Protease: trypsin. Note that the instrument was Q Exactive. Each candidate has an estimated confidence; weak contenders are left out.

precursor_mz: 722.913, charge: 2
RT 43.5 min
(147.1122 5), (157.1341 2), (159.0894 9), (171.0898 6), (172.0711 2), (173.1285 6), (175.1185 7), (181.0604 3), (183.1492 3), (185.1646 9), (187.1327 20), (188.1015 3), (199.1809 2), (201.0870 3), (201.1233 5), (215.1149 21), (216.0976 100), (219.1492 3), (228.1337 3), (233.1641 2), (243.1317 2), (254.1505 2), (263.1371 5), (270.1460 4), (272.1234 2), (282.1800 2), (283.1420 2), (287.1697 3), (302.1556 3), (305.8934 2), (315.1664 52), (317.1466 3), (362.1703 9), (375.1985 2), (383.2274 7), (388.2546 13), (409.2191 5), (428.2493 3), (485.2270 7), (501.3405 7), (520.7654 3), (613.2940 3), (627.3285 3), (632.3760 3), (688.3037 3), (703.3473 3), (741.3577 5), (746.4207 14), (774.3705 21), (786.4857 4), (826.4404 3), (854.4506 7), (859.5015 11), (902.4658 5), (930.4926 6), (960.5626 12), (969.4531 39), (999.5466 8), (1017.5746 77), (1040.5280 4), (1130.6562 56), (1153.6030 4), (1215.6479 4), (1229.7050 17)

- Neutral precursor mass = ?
  Take the m/z, subtract 1.00728, multiply what remains by 2, and you get 1443.811 Da.

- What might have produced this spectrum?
  1) TNVIGTLNMLGLAK | near certain

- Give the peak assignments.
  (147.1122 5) y1, (157.1341 2) n/a, (159.0894 9) n/a, (171.0898 6) n/a, (172.0711 2) n/a, (173.1285 6) n/a, (175.1185 7) n/a, (181.0604 3) n/a, (183.1492 3) n/a, (185.1646 9) n/a, (187.1327 20) n/a, (188.1015 3) a2, (199.1809 2) n/a, (201.0870 3) n/a, (201.1233 5) y2-NH3, (215.1149 21) n/a, (216.0976 100) b2, (219.1492 3) n/a, (228.1337 3) LN internal, (233.1641 2) n/a, (243.1317 2) n/a, (254.1505 2) n/a, (263.1371 5) n/a, (270.1460 4) n/a, (272.1234 2) n/a, (282.1800 2) n/a, (283.1420 2) n/a, (287.1697 3) a3, (302.1556 3) n/a, (305.8934 2) n/a, (315.1664 52) b3, (317.1466 3) n/a, (362.1703 9) n/a, (375.1985 2) n/a, (383.2274 7) n/a, (388.2546 13) y4, (409.2191 5) n/a, (428.2493 3) b4, (485.2270 7) n/a, (501.3405 7) y5, (520.7654 3) n/a, (613.2940 3) n/a, (627.3285 3) n/a, (632.3760 3) y6, (688.3037 3) n/a, (703.3473 3) n/a, (741.3577 5) n/a, (746.4207 14) y7, (774.3705 21) n/a, (786.4857 4) n/a, (826.4404 3) n/a, (854.4506 7) n/a, (859.5015 11) y8, (902.4658 5) n/a, (930.4926 6) n/a, (960.5626 12) y9, (969.4531 39) n/a, (999.5466 8) n/a, (1017.5746 77) y10, (1040.5280 4) n/a, (1130.6562 56) y11, (1153.6030 4) n/a, (1215.6479 4) n/a, (1229.7050 17) n/a

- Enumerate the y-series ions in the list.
  y1, y4, y5, y6, y7, y8, y9, y10 and y11.

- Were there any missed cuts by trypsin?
  It has none.

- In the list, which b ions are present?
  b2, b3 and b4.